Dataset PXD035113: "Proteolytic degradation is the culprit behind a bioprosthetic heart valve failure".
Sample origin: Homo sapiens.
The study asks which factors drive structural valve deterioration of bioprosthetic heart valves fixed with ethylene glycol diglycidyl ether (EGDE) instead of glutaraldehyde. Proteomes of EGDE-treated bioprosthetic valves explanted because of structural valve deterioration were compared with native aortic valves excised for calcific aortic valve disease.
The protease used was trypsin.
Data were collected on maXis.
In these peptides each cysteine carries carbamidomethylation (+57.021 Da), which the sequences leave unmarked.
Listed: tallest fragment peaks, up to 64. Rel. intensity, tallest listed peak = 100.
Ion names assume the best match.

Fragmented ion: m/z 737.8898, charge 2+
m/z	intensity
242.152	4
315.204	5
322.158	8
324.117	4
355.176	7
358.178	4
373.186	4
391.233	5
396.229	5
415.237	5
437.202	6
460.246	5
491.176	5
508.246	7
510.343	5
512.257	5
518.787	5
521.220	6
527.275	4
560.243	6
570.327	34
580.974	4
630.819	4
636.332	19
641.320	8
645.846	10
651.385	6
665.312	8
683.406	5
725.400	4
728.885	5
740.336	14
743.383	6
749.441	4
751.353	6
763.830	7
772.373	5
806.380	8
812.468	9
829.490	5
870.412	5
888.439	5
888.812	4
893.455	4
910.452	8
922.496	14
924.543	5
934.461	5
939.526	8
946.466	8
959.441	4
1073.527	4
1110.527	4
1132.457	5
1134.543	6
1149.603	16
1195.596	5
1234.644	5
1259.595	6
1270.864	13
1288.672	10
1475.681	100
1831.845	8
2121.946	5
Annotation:
mz,ion
315.204,y_3 +APK
570.327,y_6 +PGT
683.406,y_7 +L
939.526,y_9 +QQ
1288.672,y_11 +WY
373.186,b_3 +VSW
922.496,y_9-NH3
636.332,y_11-NH3^2
355.176,b_3-H2O
888.439,b_7-NH3
728.885,prec-H2O^2
Likeliest peptide: VSWYQQLPGTAPK (very high)
Formula: C69H103N17O19; Monoisotopic mass: 1473.7616 Da; Matched intensity: 21%; Cleavages seen: 6 of 12; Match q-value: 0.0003; Protein: Immunoglobulin lambda variable 1-51 (IGLV1-51, P01701); Residues: 53-65; Taxon: Homo sapiens; Peptide ends: one end was not made by the enzyme; Order not shown by the fragments: V1-S2, P8-T10, A11-K13